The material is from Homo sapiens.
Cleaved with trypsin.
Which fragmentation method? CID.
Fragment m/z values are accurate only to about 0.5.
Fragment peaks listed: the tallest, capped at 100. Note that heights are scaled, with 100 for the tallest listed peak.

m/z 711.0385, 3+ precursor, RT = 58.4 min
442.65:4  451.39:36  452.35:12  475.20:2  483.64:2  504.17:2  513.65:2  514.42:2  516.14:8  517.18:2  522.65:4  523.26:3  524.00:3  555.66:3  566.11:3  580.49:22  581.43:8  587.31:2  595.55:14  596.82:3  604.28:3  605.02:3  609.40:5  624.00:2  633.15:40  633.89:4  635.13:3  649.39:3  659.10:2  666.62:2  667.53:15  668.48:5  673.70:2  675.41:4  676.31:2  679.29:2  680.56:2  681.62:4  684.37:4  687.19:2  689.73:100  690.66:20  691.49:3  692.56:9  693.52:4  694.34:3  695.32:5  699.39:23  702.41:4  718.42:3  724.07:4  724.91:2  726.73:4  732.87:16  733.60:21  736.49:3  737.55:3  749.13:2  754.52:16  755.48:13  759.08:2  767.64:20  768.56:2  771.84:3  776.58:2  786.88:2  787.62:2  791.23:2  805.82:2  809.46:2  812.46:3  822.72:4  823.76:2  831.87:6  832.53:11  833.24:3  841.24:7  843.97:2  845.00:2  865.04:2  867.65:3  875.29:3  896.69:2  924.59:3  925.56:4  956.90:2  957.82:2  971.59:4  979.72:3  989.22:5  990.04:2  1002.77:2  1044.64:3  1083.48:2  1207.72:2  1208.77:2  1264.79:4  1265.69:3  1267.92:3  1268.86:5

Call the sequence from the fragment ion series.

The precursor's neutral mass is 2130.094 Da, given m/z 711.0385 and charge 3+.

The y ions, taken from the C-terminus, build up from water plus a proton (19.018):
y1 451.39: +432.37 = K(+304.21)
y2 580.49: +129.10 = E
y3 667.53: +87.04 = S
y4 754.52: +86.99 = S
y5 867.65: +113.13 = L/I
y6 924.59: +56.94 = G
Last y ion to MH+: 1206.51 = residues not identified by this step

The b series goes from the N-terminus, and its starting value is a proton (1.007):
b? 684.37: +683.36 = residues not identified by this step
b? 812.46: +128.09 = Q
b? 1044.64: +232.18 = a gap that fits M + T (order open)
b? 1207.72: +163.08 = Y
b? 1264.79: +57.07 = G

Partial sequence: [683.36 Da]Q[232.18 Da]YGLSSEK(+304.21). Leu and Ile weigh the same, so both are written L.

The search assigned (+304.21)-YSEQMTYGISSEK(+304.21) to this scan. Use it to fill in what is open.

Gap 683.36 -> (+304.21)-YSE (683.345)
Gap 232.18 -> MT (232.088)
Its calculated mass is 2130.080 Da, and the precursor gives 2130.094.

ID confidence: almost certain
Annotated peaks:
* 451.39 = y1
* 580.49 = y2
* 667.53 = y3
* 754.52 = y4
* 867.65 = y5
* 924.59 = y6
* 832.53 = y12++
* 684.37 = b3
* 812.46 = b4
* 1044.64 = b6
* 1207.72 = b7
* 1264.79 = b8
* 633.15 = b8++
* 689.73 = b9++
* 732.87 = b10++
* 767.64 = b11-H2O++
* 452.35 = y1 13C
* 581.43 = y2 13C
* 668.48 = y3 13C
* 1208.77 = b7 13C
* 1265.69 = b8 13C